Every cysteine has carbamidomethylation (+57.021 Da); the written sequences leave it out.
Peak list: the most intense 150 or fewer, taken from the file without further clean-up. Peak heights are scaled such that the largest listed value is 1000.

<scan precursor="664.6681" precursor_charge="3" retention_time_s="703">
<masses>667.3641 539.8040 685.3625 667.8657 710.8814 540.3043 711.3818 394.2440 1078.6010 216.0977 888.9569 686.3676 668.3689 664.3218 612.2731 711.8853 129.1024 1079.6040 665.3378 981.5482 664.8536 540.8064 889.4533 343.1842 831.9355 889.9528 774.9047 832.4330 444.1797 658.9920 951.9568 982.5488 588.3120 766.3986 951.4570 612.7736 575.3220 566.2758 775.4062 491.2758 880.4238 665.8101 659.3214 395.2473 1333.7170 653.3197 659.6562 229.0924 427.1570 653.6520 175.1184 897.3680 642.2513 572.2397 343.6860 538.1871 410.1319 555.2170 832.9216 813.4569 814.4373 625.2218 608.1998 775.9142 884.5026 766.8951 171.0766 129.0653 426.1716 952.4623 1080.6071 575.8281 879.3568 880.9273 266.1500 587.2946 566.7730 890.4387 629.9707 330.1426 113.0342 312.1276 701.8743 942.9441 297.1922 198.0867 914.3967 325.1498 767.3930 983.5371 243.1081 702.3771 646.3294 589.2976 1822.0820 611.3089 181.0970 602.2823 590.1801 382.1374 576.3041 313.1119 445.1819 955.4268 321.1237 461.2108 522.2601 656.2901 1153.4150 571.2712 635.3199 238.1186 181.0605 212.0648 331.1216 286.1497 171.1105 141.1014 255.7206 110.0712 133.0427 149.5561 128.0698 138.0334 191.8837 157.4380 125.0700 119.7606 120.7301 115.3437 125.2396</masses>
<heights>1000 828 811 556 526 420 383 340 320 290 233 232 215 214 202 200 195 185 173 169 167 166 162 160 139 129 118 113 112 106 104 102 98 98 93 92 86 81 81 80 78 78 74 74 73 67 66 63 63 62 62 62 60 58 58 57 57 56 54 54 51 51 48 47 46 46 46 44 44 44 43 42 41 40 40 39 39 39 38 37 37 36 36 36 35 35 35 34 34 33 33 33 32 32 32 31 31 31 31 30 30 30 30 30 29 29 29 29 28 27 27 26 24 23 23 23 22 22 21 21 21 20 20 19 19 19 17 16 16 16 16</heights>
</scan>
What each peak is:
| m/z | ion |
|---|---|
| 175.1184 | y1 |
| 588.3120 | y5 |
| 685.3625 | y6 |
| 343.1842 | y6^2 |
| 813.4569 | y7 |
| 884.5026 | y8 |
| 981.5482 | y9 |
| 491.2758 | y9^2 |
| 1078.6010 | y10 |
| 539.8040 | y10^2 |
| 575.3220 | y11^2 |
| 1333.7170 | y13 |
| 667.3641 | y13^2 |
| 710.8814 | y14^2 |
| 774.9047 | y15^2 |
| 831.9355 | y16^2 |
| 888.9569 | y17^2 |
| 216.0977 | b2 |
| 330.1426 | b3 |
| 444.1797 | b4 |
| 572.2397 | b5 |
| 914.3967 | b9 |
| 286.1497 | y2-NH3 |
| 701.8743 | y14-H2O^2 |
| 766.3986 | y15-NH3^2 |
| 198.0867 | b2-H2O |
| 312.1276 | b3-H2O |
| 313.1119 | b3-NH3 |
| 426.1716 | b4-H2O |
| 427.1570 | b4-NH3 |
| 555.2170 | b5-NH3 |
| 642.2513 | b6-NH3 |
| 897.3680 | b9-NH3 |
| 658.9920 | p-NH3^3 |
| 229.0924 | int NN |
| 243.1081 | int NQ |
| 266.1500 | int APP |
| 297.1922 | int PAK |
| 394.2440 | int PPAK |
| 343.6860 | y6^2 M+1 |
| 395.2473 | int PPAK M+1 |
| 445.1819 | b4 M+1 |
| 540.3043 | y10^2 M+1 |
| 540.8064 | y10^2 M+2 |
| 575.8281 | y11^2 M+1 |
| 659.3214 | p-NH3^3 M+1 |
| 659.6562 | p-NH3^3 M+2 |
| 667.8657 | y13^2 M+1 |
| 668.3689 | y13^2 M+2 |
| 686.3676 | y6 M+1 |
| 702.3771 | y14-H2O^2 M+1 |
| 711.3818 | y14^2 M+1 |
| 711.8853 | y14^2 M+2 |
| 766.8951 | y15-NH3^2 M+1 |
| 767.3930 | y15-NH3^2 M+2 |
| 775.4062 | y15^2 M+1 |
| 775.9142 | y15^2 M+2 |
| 832.4330 | y16^2 M+1 |
| 889.4533 | y17^2 M+1 |
| 889.9528 | y17^2 M+2 |
| 982.5488 | y9 M+1 |
| 1079.6040 | y10 M+1 |
| 1080.6071 | y10 M+2 |
Plausible peptides: {"TNNNQSPSAPPAKPPSTQR": "99%"}
Modifications: none; Formula: C82H134N28O30; Theoretical neutral mass: 1990.9821 Da; Precursor mass error: +0.2 ppm; Explained intensity: 75%; Bond coverage: 13 of 18; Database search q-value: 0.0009; Protein: A-kinase anchor protein 4 (AKAP4, Q5JQC9); Position in protein: 185-203; Taxon: Homo sapiens; Measured neutral mass: 1990.982 Da; Peptide ends: one end was not made by the enzyme

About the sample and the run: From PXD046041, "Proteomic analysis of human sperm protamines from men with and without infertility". The sample comes from Homo sapiens. Recorded for this sample: material: sperm; extract: acid-extracted protamines, gel bands of protamine 1 and 2. Proteins were cut into peptides with trypsin. The instrument used was Orbitrap Fusion Lumos.